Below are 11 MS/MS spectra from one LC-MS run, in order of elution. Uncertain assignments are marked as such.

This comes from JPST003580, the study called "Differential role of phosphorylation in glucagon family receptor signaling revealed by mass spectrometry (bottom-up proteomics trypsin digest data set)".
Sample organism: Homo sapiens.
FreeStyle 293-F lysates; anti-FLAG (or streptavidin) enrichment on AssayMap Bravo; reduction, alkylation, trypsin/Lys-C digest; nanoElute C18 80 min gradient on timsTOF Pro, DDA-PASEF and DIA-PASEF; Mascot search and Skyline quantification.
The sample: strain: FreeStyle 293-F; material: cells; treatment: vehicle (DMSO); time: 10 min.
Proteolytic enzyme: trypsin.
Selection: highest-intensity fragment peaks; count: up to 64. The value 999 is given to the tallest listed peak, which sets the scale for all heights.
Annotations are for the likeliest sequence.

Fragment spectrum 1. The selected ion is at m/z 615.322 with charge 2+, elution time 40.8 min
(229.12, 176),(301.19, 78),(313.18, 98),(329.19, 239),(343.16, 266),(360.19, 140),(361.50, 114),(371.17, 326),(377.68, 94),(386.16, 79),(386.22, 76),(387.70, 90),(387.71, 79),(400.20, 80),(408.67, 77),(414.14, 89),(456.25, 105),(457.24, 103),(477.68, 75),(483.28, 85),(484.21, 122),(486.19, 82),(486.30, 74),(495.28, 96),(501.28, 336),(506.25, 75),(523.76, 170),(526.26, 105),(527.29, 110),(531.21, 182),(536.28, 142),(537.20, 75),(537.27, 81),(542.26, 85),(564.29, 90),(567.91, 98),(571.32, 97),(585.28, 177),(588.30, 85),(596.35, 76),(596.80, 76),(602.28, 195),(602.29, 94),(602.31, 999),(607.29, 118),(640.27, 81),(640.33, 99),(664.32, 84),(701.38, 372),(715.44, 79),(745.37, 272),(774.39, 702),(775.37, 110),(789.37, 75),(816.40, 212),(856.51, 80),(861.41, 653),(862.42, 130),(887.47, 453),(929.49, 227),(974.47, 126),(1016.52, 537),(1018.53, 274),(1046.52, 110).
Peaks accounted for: 329.19 y3; 501.28 y5; 774.39 y7; 387.70 y7^2; 887.47 y8; 1016.52 y9; 343.16 b3; 456.25 b4; 596.35 y6-H2O
Match: (+57.02)-GVEIC(+57.02)IATPGR
Posterior probability: 70%

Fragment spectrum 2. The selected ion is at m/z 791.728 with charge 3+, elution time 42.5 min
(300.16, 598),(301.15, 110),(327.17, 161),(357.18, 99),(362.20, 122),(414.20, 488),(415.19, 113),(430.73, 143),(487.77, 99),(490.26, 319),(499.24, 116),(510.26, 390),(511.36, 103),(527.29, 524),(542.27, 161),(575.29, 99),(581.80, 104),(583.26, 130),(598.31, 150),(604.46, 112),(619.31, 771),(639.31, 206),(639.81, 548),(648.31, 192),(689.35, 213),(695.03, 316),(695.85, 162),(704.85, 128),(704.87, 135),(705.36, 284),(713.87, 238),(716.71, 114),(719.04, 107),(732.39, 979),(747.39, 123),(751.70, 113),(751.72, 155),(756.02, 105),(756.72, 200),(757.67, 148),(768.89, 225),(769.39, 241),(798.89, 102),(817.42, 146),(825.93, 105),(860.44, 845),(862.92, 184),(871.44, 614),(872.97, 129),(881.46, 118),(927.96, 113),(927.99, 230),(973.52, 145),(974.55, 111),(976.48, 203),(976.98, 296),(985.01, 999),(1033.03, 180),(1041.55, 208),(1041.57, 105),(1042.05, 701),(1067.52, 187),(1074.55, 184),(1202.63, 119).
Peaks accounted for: -
Match: unassigned

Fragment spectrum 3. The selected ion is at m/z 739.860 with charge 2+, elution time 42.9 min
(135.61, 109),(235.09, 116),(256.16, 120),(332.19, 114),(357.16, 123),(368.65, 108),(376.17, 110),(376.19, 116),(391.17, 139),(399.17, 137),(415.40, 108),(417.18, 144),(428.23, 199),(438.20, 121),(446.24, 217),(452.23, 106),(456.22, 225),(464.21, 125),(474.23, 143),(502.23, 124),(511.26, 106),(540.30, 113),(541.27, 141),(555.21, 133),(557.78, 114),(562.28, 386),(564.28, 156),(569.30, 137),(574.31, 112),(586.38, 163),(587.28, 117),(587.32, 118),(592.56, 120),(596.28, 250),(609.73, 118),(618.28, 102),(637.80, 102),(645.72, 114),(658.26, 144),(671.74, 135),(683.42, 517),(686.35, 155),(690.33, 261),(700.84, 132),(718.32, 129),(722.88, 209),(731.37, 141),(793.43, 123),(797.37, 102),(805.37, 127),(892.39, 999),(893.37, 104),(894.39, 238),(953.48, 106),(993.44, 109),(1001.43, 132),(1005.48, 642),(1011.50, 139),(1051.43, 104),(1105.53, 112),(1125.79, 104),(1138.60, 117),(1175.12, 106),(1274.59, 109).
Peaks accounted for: 562.28 y5; 690.33 y7; 805.37 y8; 892.39 y9; 1005.48 y10; 596.28 y11^2; 474.23 b4; 587.32 b5; 438.20 y9-NH3^2; 587.28 y11-H2O^2; 1274.59 y12-H2O; 637.80 y12-H2O^2; 456.22 b4-H2O; 569.30 b5-H2O; 446.24 a4
Match: VSTWLSDGAVAGC(+57.02)R
Posterior probability: 90%

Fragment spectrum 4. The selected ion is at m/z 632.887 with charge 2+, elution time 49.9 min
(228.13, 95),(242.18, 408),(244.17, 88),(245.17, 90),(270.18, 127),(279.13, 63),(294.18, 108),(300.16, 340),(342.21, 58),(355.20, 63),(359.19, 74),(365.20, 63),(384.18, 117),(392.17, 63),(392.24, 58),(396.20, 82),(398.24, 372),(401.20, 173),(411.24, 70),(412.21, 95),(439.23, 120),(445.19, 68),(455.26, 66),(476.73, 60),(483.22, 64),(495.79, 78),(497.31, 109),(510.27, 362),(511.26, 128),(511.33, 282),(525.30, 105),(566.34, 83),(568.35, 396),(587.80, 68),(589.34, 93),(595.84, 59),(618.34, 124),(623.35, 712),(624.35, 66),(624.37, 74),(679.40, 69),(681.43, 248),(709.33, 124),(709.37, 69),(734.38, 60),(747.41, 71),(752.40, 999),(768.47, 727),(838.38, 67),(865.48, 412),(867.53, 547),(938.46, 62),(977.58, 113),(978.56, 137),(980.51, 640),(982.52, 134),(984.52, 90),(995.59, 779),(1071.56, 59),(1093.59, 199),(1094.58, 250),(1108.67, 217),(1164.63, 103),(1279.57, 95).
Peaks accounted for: 244.17 y2; 511.33 y5; 568.35 y6; 681.43 y7; 768.47 y8; 867.53 y9; 995.59 y10; 1108.67 y11; 270.18 b2; 398.24 b3; 497.31 b4; 977.58 y10-H2O; 978.56 y10-NH3; 566.34 b5-H2O; 242.18 a2; 624.37 parent-NH3^2
Match: (+57.02)-VLQVSIGPGLPK
Posterior probability: 80%

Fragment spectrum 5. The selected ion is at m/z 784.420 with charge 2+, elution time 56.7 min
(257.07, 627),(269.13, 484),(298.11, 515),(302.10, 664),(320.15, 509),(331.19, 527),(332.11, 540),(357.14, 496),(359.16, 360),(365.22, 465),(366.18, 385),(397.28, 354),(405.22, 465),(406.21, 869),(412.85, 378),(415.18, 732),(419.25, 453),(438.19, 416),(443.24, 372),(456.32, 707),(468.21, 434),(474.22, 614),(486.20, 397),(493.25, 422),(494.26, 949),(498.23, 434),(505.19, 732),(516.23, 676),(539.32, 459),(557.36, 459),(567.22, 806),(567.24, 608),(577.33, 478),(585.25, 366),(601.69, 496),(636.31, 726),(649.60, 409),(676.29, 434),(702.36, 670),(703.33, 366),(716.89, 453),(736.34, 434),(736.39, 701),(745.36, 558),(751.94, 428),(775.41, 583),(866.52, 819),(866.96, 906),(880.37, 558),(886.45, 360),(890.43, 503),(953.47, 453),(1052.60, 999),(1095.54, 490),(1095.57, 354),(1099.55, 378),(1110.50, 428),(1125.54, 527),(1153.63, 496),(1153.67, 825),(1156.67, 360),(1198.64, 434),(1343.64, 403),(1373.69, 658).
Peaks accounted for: 866.52 y7; 1052.60 y9; 1153.67 y10; 577.33 y10^2; 302.10 b2; 415.18 b3; 516.23 b4; 736.39 y6-NH3; 585.25 b5-H2O; 702.36 b12-H2O^2; 775.41 parent-H2O^2; 366.18 int(DHL)
Match: (+57.02)-DEITSVLQDHLIK
Posterior probability: 30%

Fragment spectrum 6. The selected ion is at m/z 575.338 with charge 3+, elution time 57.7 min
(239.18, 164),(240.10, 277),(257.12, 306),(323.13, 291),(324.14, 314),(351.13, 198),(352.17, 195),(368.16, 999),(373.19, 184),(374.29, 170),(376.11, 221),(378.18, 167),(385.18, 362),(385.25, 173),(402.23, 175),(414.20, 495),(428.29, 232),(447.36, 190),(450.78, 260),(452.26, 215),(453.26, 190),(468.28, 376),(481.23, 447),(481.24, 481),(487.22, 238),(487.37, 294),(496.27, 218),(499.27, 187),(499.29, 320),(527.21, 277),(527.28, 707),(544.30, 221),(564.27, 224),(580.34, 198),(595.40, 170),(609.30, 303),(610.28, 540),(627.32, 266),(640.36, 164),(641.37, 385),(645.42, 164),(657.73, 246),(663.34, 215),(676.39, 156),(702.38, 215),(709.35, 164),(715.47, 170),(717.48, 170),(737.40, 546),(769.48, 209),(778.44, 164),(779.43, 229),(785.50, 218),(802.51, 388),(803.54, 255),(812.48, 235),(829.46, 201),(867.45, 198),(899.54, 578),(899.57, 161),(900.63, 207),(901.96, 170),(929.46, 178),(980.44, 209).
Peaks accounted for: 715.47 y7; 802.51 y8; 899.57 y9; 257.12 b2; 385.18 b3; 627.32 b5; 240.10 b2-NH3; 368.16 b3-NH3; 481.24 b4-NH3; 609.30 b5-H2O; 610.28 b5-NH3; 709.35 b6-NH3; 414.20 int(PSASA); 527.28 int(PSASAL)
Match: (+57.02)-QAQIEVVPSASALIIK
Posterior probability: 40%

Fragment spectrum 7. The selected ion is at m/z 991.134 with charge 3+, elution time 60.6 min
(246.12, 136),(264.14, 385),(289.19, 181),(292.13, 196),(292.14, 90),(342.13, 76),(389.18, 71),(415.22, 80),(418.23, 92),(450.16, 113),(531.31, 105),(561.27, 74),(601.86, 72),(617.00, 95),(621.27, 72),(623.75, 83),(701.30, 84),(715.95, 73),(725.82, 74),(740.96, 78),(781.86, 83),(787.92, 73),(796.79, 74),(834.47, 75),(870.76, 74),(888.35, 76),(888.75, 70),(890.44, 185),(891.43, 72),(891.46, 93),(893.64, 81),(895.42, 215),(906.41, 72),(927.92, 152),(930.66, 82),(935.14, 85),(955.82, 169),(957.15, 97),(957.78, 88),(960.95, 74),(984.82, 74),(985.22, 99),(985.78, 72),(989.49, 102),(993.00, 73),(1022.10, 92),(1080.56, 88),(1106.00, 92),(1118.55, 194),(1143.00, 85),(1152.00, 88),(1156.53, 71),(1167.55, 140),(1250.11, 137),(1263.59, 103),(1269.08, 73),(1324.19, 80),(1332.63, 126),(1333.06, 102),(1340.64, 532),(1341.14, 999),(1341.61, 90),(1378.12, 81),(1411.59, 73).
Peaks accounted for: 289.19 y3; 418.23 y4; 531.31 y5; 890.44 y8; 1118.55 y10; 1340.64 y23^2; 292.13 b2; 389.18 b3; 1106.00 b18^2; 621.27 b5-H2O; 1269.08 b21-NH3^2; 264.14 a2; 415.22 int(TIEA); 1341.14 y23^2 M+1
Match: (+57.02)-SFPSYYTSHVQEEQIEVEETIEAAK
Posterior probability: 35%

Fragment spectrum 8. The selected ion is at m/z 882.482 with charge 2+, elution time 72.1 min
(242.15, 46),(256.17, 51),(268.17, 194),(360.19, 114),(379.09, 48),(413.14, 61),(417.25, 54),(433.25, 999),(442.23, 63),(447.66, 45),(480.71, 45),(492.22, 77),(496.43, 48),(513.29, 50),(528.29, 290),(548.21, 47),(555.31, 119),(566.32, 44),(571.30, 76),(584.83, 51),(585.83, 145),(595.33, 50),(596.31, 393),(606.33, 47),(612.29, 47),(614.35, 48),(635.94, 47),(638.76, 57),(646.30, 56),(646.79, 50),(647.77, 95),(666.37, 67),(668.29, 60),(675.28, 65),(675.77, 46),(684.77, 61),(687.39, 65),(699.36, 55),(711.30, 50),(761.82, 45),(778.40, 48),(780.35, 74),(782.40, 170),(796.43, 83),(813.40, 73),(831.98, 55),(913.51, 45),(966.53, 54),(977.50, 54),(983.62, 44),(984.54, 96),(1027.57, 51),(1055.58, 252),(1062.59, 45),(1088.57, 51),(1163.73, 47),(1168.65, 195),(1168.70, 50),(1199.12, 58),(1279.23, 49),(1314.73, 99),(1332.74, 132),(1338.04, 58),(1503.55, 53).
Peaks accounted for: 433.25 y4; 596.31 y5; 242.15 b3; 555.31 b6; 699.36 b8; 913.51 b10; 984.54 b11; 1055.58 b12; 1168.65 b13; 782.40 b9-H2O; 966.53 b11-H2O; 256.17 int(AAL); 268.17 int(PVA)
Match: VAALEASGTLAALYPVAF
Posterior probability: 90%

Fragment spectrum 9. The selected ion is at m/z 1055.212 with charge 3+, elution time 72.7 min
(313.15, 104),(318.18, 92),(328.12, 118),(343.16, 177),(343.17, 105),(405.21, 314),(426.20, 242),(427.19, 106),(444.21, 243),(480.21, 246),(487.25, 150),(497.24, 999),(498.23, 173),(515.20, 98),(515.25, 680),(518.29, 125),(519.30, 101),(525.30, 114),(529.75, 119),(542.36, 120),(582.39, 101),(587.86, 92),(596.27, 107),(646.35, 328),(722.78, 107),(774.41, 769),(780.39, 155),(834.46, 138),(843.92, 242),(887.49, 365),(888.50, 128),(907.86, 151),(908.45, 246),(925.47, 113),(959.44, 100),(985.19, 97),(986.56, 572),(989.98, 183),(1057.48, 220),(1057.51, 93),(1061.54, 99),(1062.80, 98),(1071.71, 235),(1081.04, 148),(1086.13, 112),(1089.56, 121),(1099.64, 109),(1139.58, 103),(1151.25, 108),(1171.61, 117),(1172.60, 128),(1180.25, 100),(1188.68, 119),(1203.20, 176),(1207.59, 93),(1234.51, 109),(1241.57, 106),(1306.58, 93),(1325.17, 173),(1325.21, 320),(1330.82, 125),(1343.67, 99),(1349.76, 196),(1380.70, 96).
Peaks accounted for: 318.18 y3; 405.21 y4; 518.29 y5; 646.35 y6; 774.41 y7; 887.49 y8; 986.56 y9; 1099.64 y10; 1349.76 y12; 1325.21 y24^2; 343.16 b3; 444.21 b4; 515.25 b5; 1057.48 b10; 426.20 b4-H2O; 497.24 b5-H2O; 487.25 a5
Match: (+57.02)-VGETAPPNAYTVTDLVEYSIVIQQLSNGK
Posterior probability: 40%

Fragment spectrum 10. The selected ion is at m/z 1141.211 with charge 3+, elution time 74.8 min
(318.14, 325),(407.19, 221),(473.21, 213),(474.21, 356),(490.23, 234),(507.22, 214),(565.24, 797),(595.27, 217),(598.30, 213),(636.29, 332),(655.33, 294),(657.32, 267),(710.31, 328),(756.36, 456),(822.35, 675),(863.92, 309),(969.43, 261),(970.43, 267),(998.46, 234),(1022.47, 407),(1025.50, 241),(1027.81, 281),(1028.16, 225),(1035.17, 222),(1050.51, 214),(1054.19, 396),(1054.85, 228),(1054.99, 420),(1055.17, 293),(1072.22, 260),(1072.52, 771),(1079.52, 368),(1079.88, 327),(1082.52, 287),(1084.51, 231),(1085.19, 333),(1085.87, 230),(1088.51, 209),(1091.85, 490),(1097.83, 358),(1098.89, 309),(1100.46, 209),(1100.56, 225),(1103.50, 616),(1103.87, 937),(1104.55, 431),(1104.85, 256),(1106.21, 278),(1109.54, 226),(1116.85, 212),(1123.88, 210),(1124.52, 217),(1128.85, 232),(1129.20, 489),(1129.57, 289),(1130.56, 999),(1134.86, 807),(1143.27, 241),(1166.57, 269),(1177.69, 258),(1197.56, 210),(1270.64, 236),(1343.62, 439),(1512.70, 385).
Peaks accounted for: 565.24 y4; 822.35 y6; 969.43 y7; 1082.52 y8; 1343.62 y10; 756.36 y12^2; 998.46 y17^2; 407.19 b4; 595.27 b6; 710.31 b7; 318.14 b3-H2O; 490.23 b5-H2O; 1166.57 b11-H2O; 970.43 y7 M+1
Match: ATYATSDFTLLELNNAANPAFNLFWAGW(+31.99)DR
Posterior probability: 35%

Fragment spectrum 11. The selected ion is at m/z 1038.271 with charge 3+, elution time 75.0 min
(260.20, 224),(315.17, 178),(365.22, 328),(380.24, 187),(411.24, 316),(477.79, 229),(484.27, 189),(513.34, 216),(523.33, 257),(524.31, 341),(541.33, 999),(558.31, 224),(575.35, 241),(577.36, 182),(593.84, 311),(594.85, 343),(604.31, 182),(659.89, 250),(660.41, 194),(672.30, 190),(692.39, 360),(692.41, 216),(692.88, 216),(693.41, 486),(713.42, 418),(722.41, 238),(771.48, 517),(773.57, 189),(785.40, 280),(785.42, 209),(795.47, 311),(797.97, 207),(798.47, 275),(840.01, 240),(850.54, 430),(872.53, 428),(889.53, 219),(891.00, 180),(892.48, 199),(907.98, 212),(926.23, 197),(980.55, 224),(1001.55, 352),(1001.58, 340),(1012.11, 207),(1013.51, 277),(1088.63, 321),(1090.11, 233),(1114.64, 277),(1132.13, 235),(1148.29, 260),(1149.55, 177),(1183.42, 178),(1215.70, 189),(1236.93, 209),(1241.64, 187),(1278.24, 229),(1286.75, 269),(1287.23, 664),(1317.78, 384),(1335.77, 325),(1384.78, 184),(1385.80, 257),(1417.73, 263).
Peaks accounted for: -
Match: unknown